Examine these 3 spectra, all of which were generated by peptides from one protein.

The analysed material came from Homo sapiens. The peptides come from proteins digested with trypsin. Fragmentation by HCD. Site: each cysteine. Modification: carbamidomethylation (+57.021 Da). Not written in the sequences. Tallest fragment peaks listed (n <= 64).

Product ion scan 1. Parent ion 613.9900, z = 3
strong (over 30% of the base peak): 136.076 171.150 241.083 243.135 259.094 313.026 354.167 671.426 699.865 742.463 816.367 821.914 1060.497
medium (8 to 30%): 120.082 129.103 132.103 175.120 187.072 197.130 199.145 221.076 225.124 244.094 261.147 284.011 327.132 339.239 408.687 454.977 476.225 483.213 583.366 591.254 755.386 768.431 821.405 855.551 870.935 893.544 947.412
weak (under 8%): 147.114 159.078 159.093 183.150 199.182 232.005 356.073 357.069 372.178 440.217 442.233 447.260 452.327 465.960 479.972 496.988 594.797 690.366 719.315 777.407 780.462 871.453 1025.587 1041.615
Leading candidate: VVDQPLKLMPQDWDR
Reliability: 0.99
Ion assignments: 159.09 -> Imm-W, 171.15 -> a2, 175.12 -> y1, 199.15 -> b2, 339.24 -> internal PLK, 408.69 -> y6^2, 440.22 -> internal VDQP, 442.23 -> b4, 452.33 -> internal PLKL, 476.23 -> y3, 583.37 -> internal PLKLM, 591.25 -> y4, 594.80 -> y9^2, 699.87 -> y11^2, 719.32 -> y5, 755.39 -> y12-NH3^2, 780.46 -> b7, 816.37 -> y6, 821.41 -> y13^2, 870.94 -> y14^2, 893.54 -> b8, 947.41 -> y7, 1060.50 -> y8

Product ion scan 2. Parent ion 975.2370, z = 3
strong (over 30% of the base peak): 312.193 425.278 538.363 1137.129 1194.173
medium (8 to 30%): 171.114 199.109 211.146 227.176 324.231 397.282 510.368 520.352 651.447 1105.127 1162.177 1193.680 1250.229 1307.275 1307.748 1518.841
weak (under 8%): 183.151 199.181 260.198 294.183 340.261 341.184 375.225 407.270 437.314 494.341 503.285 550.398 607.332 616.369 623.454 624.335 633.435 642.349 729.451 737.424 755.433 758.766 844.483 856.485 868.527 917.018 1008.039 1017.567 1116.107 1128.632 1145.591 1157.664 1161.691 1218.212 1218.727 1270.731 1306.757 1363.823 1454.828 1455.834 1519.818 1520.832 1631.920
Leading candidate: TPIIIIPAATTSLITM(ox)LNAKDLLQDLK
Reliability: 0.99
Ion assignments: 171.11 -> a2, 183.15 -> internal PI-CO, 199.11 -> b2, 199.18 -> internal II-CO, 211.15 -> internal PI, 227.18 -> internal II, 260.20 -> y2, 294.18 -> b3-H2O, 312.19 -> b3, 324.23 -> internal PII, 340.26 -> internal III, 341.18 -> internal PAAT, 375.23 -> y3, 397.28 -> a4, 407.27 -> b4-H2O, 425.28 -> b4, 437.31 -> internal PIII, 503.29 -> y4, 510.37 -> a5, 520.35 -> b5-H2O, 538.36 -> b5, 550.40 -> internal PIIII, 616.37 -> y5, 623.45 -> a6, 633.44 -> b6-H2O, 651.45 -> b6, 729.45 -> y6, 844.48 -> y7, 1017.57 -> y18^2, 1105.13 -> y21-CH4SO^2, 1137.13 -> y21^2, 1157.66 -> y10, 1161.69 -> b12-H2O, 1193.68 -> y22^2, 1194.17 -> y22^2 iso1, 1270.73 -> y11, 1306.76 -> y24^2, 1454.83 -> y13-CH4SO, 1455.83 -> y13-CH4SO iso1, 1518.84 -> y13, 1631.92 -> y14

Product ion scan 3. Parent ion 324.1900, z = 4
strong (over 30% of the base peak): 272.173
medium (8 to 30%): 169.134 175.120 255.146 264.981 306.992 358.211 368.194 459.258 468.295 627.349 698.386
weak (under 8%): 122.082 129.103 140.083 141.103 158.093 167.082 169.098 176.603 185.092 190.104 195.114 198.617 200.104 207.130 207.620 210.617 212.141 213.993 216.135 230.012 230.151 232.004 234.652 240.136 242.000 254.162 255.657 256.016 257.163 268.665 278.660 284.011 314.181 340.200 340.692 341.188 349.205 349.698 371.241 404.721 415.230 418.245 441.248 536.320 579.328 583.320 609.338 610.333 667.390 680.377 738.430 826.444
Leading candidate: KTQTPAAQPVPR
Reliability: 0.99
Ion assignments: 141.10 -> internal PA-CO, 158.09 -> y1-NH3, 169.10 -> internal PA, 175.12 -> y1, 200.10 -> internal AQ, 212.14 -> b2-H2O, 230.15 -> b2, 234.65 -> y4^2, 240.14 -> internal PAA, 254.16 -> y2-H2O, 255.15 -> y2-NH3, 272.17 -> y2, 278.66 -> b5^2, 314.18 -> b6^2, 340.20 -> b3-H2O, 340.69 -> b7-H2O^2, 341.19 -> b3-NH3, 349.70 -> b7^2, 358.21 -> b3, 368.19 -> internal PAAQ, 371.24 -> y3, 404.72 -> b8-H2O^2, 418.25 -> y8^2, 441.25 -> b4-H2O, 459.26 -> b4, 468.30 -> y4, 579.33 -> y5-NH3, 583.32 -> y11^2, 609.34 -> b6-H2O, 627.35 -> b6, 667.39 -> y6, 680.38 -> b7-H2O, 698.39 -> b7, 738.43 -> y7, 826.44 -> b8

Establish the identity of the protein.
Parafibromin (CDC73, Q6P1J9).

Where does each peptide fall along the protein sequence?
KTQTPAAQPVPR (331-342), TPIIIIPAATTSLITMLNAKDLLQDLK (359-385), VVDQPLKLMPQDWDR (427-441).

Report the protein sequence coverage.
They cover 10% of the protein, 54 of its 531 residues.